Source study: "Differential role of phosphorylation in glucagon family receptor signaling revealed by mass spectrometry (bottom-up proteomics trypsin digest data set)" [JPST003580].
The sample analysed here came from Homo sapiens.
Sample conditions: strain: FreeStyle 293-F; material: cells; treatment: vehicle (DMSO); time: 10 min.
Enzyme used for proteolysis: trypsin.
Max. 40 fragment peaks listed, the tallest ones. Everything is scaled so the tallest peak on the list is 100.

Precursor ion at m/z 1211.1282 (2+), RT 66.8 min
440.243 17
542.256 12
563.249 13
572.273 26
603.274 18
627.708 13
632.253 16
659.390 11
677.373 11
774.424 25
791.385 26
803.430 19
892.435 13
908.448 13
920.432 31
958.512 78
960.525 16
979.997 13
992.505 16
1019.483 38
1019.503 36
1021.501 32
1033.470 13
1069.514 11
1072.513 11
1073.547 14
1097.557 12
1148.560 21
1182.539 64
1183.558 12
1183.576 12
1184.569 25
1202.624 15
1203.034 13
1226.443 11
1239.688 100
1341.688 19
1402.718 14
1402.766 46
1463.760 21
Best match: [Carbamidomethyl]-LLSSAFDEVYPALPSDVQTAIK
Probability: 40%
Competing matches: anything else 60%
Observed mass: 2420.242 Da
Fragment matches: {"b4-H2O": 440.243, "y7": 774.424, "b7": 791.385, "a8": 892.435, "b8": 920.432, "y9": 958.512, "b9": 1019.503, "p-NH3^2": 1202.624, "y12": 1239.688, "y13": 1402.766, "b13": 1463.760}